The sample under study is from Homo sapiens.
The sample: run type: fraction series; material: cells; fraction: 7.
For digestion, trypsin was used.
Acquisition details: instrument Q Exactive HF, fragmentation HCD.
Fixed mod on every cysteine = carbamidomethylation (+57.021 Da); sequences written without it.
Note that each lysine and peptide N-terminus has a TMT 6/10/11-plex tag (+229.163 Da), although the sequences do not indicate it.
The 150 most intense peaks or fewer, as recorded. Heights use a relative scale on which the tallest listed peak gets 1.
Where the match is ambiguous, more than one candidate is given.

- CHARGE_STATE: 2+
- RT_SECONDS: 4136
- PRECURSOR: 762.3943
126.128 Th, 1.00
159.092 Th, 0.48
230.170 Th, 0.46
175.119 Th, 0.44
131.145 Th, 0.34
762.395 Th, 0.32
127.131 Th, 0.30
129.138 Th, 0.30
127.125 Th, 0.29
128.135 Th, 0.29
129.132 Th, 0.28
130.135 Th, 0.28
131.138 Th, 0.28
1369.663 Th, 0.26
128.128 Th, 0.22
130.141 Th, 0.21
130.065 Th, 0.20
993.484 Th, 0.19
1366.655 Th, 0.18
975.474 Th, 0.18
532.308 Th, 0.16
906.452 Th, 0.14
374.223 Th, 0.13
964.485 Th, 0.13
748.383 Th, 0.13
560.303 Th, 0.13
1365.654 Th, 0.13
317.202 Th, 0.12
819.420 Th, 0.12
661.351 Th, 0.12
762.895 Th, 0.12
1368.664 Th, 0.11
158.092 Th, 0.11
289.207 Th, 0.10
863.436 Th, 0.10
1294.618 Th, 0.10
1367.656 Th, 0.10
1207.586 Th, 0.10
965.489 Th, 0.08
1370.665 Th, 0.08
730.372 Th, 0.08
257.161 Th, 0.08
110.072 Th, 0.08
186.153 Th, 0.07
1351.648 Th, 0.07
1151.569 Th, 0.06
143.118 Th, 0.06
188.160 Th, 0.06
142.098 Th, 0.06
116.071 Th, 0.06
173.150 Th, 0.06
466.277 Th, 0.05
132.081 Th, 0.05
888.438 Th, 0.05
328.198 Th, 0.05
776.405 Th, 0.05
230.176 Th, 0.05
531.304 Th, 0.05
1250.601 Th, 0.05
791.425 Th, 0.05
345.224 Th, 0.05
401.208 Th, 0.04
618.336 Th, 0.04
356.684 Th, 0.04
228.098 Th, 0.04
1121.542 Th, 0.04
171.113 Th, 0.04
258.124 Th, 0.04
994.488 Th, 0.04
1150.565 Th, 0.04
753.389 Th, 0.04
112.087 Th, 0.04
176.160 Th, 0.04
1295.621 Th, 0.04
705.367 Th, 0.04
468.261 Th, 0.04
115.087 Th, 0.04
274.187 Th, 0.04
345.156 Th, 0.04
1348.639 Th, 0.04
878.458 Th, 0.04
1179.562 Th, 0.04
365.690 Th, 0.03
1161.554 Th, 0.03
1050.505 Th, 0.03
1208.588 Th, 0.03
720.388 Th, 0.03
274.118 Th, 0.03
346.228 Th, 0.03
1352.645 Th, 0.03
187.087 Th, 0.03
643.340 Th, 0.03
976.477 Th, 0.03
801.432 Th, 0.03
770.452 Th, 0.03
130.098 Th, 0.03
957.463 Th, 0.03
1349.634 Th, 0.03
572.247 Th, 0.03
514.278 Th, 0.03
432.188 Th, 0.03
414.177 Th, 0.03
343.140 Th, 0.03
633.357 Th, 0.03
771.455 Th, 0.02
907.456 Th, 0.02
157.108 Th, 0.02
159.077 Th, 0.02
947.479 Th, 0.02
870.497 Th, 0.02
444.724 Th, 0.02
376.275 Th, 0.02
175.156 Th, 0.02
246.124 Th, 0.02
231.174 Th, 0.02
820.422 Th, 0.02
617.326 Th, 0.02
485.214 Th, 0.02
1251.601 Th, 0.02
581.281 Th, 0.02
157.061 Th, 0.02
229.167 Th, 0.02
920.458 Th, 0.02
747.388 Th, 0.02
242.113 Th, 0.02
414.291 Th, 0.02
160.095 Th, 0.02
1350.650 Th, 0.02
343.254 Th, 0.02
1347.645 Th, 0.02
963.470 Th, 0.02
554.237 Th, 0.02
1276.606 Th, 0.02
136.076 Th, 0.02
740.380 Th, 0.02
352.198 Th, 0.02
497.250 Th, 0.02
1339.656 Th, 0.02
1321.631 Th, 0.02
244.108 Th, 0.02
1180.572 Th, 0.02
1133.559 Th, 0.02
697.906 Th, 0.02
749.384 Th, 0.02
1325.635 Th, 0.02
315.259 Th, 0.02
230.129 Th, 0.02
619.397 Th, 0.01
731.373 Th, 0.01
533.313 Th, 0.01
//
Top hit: SGWTSASSWAVR [secure, 99%]
Mods: only the fixed ones; Calculated mass: 1522.7731 Da; Error: +0.6 ppm; Intensity explained: 75%; Backbone bonds with an ion: 11 of 11; Protein match: Protein SCAF11 (SCAF11, Q99590); Organism: Homo sapiens; Order taken from the database: none
Annotated peaks: 112.087 imm(R-17); 126.128 reporter; 127.125 reporter; 127.131 reporter; 128.128 reporter; 128.135 reporter; 129.132 reporter; 129.138 reporter; 130.135 reporter; 130.141 reporter; 131.138 reporter; 131.145 reporter; 143.118 int(AV-28); 157.108 y(1)-18; 158.092 y(1)-17; 159.077 int(SA); 159.092 imm(W); 160.095 imm(W)+i; 171.113 int(AV); 175.119 y(1); 230.129 int(WA-28); 230.170 intact tag; 231.174 intact tag+i; 244.108 int(GW); 246.124 int(SW-28); 257.161 y(2)-17; 258.124 int(WA); 274.118 int(SW); 274.187 y(2); 289.207 a(1); 317.202 b(1); 328.198 y(3)-17; 345.156 int(GWT); 345.224 y(3); 374.223 b(2); 432.188 int(GWTS); 514.278 y(4)-17; 531.304 y(4); 532.308 a(3); 533.313 a(3)+i; 560.303 b(3); 618.336 y(5); 633.357 a(4); 643.340 b(4)-18; 661.351 b(4); 705.367 y(6); 720.388 a(5); 730.372 b(5)-18; 731.373 b(5)-18+i; 748.383 b(5); 749.384 b(5)+i; 753.389 prec-18^2; 762.395 prec^2; 762.895 prec^2+i; 776.405 y(7); 791.425 a(6); 819.420 b(6); 820.422 b(6)+i; 863.436 y(8); 878.458 a(7); 888.438 b(7)-18; 906.452 b(7); 907.456 b(7)+i; 964.485 y(9); 965.489 a(8); 975.474 b(8)-18; 976.477 b(8)-18+i; 993.484 b(8); 994.488 b(8)+i; 1150.565 y(10); 1151.569 a(9); 1161.554 b(9)-18; 1179.562 b(9); 1180.572 b(9)+i; 1207.586 y(11); 1208.588 y(11)+i; 1250.601 b(10); 1251.601 b(10)+i